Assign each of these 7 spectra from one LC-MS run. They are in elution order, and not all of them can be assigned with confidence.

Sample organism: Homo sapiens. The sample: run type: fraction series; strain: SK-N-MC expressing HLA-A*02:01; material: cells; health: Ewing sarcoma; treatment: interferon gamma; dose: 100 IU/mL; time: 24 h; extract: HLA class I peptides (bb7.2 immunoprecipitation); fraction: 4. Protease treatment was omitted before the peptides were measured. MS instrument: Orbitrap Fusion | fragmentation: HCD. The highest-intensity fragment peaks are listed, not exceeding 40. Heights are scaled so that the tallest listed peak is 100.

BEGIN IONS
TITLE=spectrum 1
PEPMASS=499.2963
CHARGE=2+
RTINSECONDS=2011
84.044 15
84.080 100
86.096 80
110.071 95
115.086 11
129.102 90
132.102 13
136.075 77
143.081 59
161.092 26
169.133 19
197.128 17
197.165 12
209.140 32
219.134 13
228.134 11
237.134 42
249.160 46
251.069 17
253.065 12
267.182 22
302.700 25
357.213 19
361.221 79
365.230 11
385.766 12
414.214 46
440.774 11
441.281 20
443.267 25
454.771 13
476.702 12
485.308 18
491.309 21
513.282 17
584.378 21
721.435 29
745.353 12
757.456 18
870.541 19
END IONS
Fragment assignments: {"84.08": "imm. K-NH3", "86.10": "imm. L/I", "110.07": "imm. H", "136.08": "imm. Y", "143.08": "y_2-H2O", "161.09": "y_2", "169.13": "internal PV-CO", "197.13": "internal PV", "209.14": "internal HV-CO", "237.13": "internal HV", "249.16": "a_2", "357.21": "y_4", "361.22": "y_7^2", "365.23": "internal HVK", "414.21": "b_3", "454.77": "b_8^2", "485.31": "y_5", "513.28": "b_4", "584.38": "y_6", "721.44": "y_7"}
Rank 1: YIHVKPVAA 0.99
Mods: none | Formula: C48H76N12O11 | Bond coverage: 6 of 8

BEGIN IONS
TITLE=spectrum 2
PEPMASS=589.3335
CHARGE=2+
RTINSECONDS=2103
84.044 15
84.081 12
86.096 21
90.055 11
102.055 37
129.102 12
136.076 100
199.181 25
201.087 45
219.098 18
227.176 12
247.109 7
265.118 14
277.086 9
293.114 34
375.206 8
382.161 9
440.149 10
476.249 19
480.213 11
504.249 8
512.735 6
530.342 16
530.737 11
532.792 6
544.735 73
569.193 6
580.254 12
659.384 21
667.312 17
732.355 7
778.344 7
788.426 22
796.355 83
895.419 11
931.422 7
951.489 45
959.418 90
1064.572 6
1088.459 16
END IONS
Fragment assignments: {"84.04": "imm. E-H2O", "84.08": "imm. K-NH3", "86.10": "imm. L/I", "90.06": "y_1", "102.06": "imm. E", "136.08": "imm. Y", "199.18": "a_2", "227.18": "b_2", "476.25": "y_8^2", "530.34": "y_5", "532.79": "y_9^2", "659.38": "y_6", "788.43": "y_7", "951.49": "y_8", "1064.57": "y_9"}
Rank 1: LLYEEGVRKA 0.99
Mods: none | Formula: C53H88N14O16 | Bond coverage: 6 of 9
Another precursor seems to contribute: KVM[Oxidation]EYEYEA, charge 2, m/z 589.26; its peaks: y_2 219.10, b_3 375.21, y_3 382.16, b_4 504.25, b_5 667.31, b_6 796.36, b_7 959.42, b_8 1088.46

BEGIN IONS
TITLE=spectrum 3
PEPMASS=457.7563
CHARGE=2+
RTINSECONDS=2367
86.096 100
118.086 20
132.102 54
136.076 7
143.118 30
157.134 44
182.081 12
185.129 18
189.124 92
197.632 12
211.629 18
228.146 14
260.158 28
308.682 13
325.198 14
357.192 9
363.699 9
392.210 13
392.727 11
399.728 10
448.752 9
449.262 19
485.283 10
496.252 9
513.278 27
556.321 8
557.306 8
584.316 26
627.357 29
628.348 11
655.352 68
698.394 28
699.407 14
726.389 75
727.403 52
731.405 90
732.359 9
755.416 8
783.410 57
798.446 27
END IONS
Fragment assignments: {"86.10": "imm. L/I", "132.10": "y_1", "189.12": "y_2", "260.16": "y_3", "363.70": "b_7^2", "392.21": "b_8^2", "448.75": "prec-H2O^2", "485.28": "a_4", "496.25": "b_4-NH3", "513.28": "b_4", "556.32": "a_5", "584.32": "b_5", "627.36": "a_6", "655.35": "b_6", "698.39": "a_7", "726.39": "b_7", "755.42": "a_8", "783.41": "b_8"}
Rank 1: RLNEAAAGL 0.95
Mods: none | Formula: C38H67N13O13 | Bond coverage: 5 of 8

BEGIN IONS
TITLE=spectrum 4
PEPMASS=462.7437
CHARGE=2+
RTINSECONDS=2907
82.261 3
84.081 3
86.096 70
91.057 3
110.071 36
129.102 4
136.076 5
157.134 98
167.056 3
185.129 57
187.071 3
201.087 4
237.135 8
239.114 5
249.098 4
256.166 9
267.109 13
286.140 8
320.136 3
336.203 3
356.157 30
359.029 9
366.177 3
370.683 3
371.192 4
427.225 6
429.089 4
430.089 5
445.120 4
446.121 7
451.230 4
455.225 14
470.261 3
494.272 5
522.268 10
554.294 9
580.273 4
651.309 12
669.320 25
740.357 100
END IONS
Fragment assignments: {"86.10": "imm. L/I", "110.07": "imm. H", "157.13": "a_2", "185.13": "b_2", "187.07": "internal AD", "201.09": "y_2-H2O", "237.14": "internal VH", "239.11": "internal HE-CO", "249.10": "internal HE-H2O", "256.17": "b_3", "267.11": "internal HE", "286.14": "internal ADV", "336.20": "internal VVH", "356.16": "y_3", "366.18": "internal VHE", "370.68": "y_7^2", "371.19": "b_4", "427.23": "y_8^2", "451.23": "internal DVVH", "455.23": "y_4", "470.26": "b_5", "554.29": "y_5", "651.31": "y_6-H2O", "669.32": "y_6", "740.36": "y_7"}
Rank 1: ALADVVHEA 0.99
Mods: none | Formula: C40H65N11O14 | Bond coverage: 6 of 8

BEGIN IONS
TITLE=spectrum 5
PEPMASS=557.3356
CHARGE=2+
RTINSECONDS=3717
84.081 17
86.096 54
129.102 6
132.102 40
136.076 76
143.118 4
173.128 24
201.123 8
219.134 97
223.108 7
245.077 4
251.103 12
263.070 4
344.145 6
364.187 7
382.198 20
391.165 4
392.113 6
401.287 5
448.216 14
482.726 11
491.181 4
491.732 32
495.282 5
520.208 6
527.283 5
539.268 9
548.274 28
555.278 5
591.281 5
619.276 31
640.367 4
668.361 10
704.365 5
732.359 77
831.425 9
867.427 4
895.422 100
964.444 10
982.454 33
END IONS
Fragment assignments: {"84.08": "imm. K-NH3", "86.10": "imm. L/I", "132.10": "y_1", "143.12": "a_2", "401.29": "y_3"}
Rank 1: GIGEIKDIRL 0.35
Another precursor seems to contribute: KM[Oxidation]DEVLYSI, charge 2, m/z 557.28; its peaks: y_2 219.13, y_3 382.20, b_3 391.17, y_4 495.28, b_4 520.21, b_5 619.28, b_6 732.36, b_7 895.42, b_8 982.45

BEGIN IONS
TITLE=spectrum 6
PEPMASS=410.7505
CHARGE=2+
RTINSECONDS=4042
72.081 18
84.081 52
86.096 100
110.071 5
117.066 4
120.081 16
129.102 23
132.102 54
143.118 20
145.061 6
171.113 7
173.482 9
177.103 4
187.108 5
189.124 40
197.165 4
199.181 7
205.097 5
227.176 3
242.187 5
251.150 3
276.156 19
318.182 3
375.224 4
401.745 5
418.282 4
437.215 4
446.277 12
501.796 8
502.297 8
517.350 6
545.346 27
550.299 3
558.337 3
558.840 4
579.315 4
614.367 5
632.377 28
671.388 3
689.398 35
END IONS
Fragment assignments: {"72.08": "imm. V", "84.08": "imm. K-NH3", "86.10": "imm. L/I", "117.07": "internal SG-CO", "120.08": "imm. F", "132.10": "y_1", "145.06": "internal SG", "171.11": "y_2-H2O", "177.10": "internal GF-CO", "187.11": "internal VS", "189.12": "y_2", "205.10": "internal GF", "242.19": "b_2", "276.16": "y_3", "318.18": "internal LGF", "375.22": "y_4", "401.75": "prec-H2O^2", "418.28": "a_4", "446.28": "b_4", "517.35": "a_5", "545.35": "b_5", "579.32": "y_6", "614.37": "b_6-H2O", "632.38": "b_6", "671.39": "b_7-H2O", "689.40": "b_7"}
Rank 1: KLGFVSGL 0.99
Mods: none | Formula: C39H65N9O10 | Bond coverage: 5 of 7

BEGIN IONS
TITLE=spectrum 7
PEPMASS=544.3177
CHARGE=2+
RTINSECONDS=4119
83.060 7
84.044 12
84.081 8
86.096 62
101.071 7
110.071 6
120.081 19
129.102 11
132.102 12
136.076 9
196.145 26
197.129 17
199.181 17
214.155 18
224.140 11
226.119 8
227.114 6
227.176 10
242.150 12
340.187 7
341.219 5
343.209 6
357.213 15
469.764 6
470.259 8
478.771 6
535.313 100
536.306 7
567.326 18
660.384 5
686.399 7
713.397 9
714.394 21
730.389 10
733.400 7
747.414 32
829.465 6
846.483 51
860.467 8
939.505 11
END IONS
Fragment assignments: {"84.04": "imm. Q-NH3", "86.10": "imm. L/I", "101.07": "a_1", "120.08": "imm. F", "132.10": "y_1", "214.16": "a_2", "224.14": "b_2-H2O", "226.12": "internal PQ", "242.15": "b_2", "340.19": "y_3-NH3", "341.22": "b_3", "343.21": "internal VSR", "357.21": "y_3", "469.76": "b_8-H2O^2", "470.26": "b_8-NH3^2", "478.77": "b_8^2", "535.31": "prec-H2O^2", "567.33": "b_5-NH3", "660.38": "y_5", "714.39": "b_6-NH3", "730.39": "y_6-NH3", "747.41": "y_6", "829.47": "y_7-NH3", "846.48": "y_7", "939.51": "b_8-NH3"}
Rank 1: QLVSRFPQL 0.99
Mods: none | Formula: C50H82N14O13 | Bond coverage: 5 of 8